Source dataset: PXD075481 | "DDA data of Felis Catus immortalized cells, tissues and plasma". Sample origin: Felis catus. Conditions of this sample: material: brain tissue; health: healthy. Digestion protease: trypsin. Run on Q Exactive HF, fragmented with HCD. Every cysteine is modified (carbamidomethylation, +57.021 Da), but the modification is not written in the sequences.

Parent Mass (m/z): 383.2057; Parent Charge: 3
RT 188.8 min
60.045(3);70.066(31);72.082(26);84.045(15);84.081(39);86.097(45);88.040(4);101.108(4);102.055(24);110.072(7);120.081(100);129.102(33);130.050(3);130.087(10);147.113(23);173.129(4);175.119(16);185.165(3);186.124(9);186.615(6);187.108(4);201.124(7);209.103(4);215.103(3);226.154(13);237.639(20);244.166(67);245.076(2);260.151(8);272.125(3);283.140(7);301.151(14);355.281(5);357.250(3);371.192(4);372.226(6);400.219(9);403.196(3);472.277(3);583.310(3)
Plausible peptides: {"GKDVFEDIPK": "near certain, 99%"}
Molecular formula: C52H82N12O17
Precursor error: +2.8 ppm
Matched intensity: 84%
Bond coverage: 7 of 9
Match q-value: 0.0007
Order taken from the database: G1-K2, F5-E6
Labelled peaks: 147.113 (y1); 244.166 (y2); 357.250 (y3); 472.277 (y4); 186.124 (b2); 301.151 (b3); 400.219 (b4); 129.102 (y1-H2O); 130.087 (y1-NH3); 226.154 (y2-H2O); 583.310 (y5-H2O); 283.140 (b3-H2O); 372.226 (a4); 187.108 (int(DV-CO)); 215.103 (int(DV)); 245.076 (int(ED)); 70.066 (imm. P); 72.082 (imm. V); 84.045 (imm. E-H2O); 84.081 (imm. K-NH3); 86.097 (imm. L/I); 88.040 (imm. D); 101.108 (imm. K); 102.055 (imm. E); 120.081 (imm. F)